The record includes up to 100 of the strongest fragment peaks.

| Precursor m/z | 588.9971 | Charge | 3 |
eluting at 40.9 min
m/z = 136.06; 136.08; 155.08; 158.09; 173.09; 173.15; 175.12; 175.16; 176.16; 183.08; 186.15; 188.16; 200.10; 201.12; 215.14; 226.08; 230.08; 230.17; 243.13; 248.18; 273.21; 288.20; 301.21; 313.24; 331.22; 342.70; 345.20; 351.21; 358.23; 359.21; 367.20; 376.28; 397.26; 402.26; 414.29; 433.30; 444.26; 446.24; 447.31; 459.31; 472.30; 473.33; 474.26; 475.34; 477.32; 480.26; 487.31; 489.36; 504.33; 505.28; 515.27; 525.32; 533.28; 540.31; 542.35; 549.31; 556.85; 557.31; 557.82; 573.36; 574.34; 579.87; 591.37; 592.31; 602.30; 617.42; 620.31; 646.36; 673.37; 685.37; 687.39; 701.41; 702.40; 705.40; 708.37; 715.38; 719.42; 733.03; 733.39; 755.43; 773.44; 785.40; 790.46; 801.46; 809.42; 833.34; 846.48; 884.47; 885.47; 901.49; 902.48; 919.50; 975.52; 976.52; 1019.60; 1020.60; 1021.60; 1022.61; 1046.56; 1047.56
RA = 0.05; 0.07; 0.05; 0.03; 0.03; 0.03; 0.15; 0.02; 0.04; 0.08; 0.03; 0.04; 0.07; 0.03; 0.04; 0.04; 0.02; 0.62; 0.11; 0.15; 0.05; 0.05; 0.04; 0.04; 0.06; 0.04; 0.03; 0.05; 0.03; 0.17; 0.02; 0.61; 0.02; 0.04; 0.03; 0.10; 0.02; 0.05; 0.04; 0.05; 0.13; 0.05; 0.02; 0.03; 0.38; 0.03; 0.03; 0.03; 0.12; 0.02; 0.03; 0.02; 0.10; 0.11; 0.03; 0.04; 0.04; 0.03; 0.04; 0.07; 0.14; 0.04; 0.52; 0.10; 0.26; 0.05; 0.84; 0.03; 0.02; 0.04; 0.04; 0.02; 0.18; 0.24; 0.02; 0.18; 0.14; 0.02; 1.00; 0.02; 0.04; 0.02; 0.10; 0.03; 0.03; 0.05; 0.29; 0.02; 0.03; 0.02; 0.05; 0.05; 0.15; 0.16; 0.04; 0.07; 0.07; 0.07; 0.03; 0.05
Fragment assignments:
mz,ion
200.10,internal-AQ
201.12,internal-SI
215.14,internal-IE-CO
230.17,whole tag
243.13,internal-IE
331.22,a1
351.21,y4-H2O²⁺
359.21,b1
376.28,y1
446.24,b2
459.31,y2-H2O
477.32,y2
505.28,a3
515.27,b3-H2O
533.28,b3
573.36,y3-H2O
574.34,y3-NH3
591.37,y3
592.31,a4
602.30,b4-H2O
620.31,b4
701.41,y4-H2O
702.40,y4-NH3
705.40,a5
715.38,b5-H2O
719.42,y4
733.39,b5
773.44,y5-NH3
790.46,y5
846.48,b6
901.49,y6-H2O
902.48,y6-NH3
919.50,y6
975.52,b7
976.52,b7+i
1046.56,b8
Sequences that fit:
- (tmt)-ESSSIIEAQNTK(tmt) - 99%
Intensity explained: 71%
Backbone bonds with an ion: 11 of 11
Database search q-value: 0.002
From protein: Restin homolog (CLIP-190, Q9VJE5)
Neutral mass: 1763.969 Da

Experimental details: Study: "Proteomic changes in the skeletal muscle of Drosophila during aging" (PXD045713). The sample material stems from Drosophila melanogaster. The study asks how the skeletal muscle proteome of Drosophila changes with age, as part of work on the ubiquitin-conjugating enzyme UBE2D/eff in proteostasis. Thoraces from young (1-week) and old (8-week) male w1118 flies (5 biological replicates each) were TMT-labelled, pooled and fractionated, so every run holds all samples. Conditions of this sample: run type: fraction series; strain: w1118; material: thorax (skeletal muscle), male; mixed conditions: age 1 week and 8 weeks; fraction: 7. Digestion: trypsin. Instrument: Orbitrap Fusion; fragmentation: HCD.